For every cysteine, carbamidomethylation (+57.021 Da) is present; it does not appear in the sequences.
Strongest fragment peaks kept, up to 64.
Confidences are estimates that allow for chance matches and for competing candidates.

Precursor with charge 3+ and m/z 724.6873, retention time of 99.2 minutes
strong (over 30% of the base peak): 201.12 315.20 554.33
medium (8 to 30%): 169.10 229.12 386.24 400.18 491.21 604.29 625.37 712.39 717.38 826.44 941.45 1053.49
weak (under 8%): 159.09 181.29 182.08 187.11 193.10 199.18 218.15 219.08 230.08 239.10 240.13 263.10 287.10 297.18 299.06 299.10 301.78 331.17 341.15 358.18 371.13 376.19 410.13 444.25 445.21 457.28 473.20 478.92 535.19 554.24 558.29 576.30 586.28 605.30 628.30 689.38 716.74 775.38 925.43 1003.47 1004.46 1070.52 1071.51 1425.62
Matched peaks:
mz,ion
218.15,y2 +AK
315.20,y3 +P
386.24,y4 +A
457.28,y5 +A
554.33,y6 +P
625.37,y7 +A
712.39,y8 +S
826.44,y9 +N
1070.52,y11 +ED
229.12,b2 +N[Deamidated]L
376.19,b3 +F
491.21,b4 +D
604.29,b5 +L
717.38,b6 +L
1003.47,b9 +GND
1053.49,y11-17
358.18,b3-18
473.20,b4-18
586.28,b5-18
201.12,a2
576.30,a5
689.38,a6
169.10,int. AP
230.08,int. ND
240.13,int. APA
263.10,int. FD
287.10,int. GND
400.18,int. LGND
Candidate peptides: {"N[Deamidated]LFDLLGNDVEDNSAPAAPAK": "high"}
Modifications: deamidation on N1
Formula: C94H146N24O35
Bond coverage: 15 of 20
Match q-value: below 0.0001
Organism: Sordaria macrospora
Measured neutral mass: 2171.040 Da

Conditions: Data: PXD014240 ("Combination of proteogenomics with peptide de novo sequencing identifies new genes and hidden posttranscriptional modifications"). The biological source of the sample is Sordaria macrospora. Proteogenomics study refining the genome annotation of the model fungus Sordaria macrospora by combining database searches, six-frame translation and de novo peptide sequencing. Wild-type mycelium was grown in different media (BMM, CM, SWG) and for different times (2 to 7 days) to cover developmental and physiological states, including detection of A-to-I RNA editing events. Sample details: strain: R19027 (wild type); genotype: wild type; genome: PRJNA391581; material: mycelium; time: 7 days; medium: BMM liquid medium; method: trypsin digestion, pH 8. The proteins were cleaved with trypsin.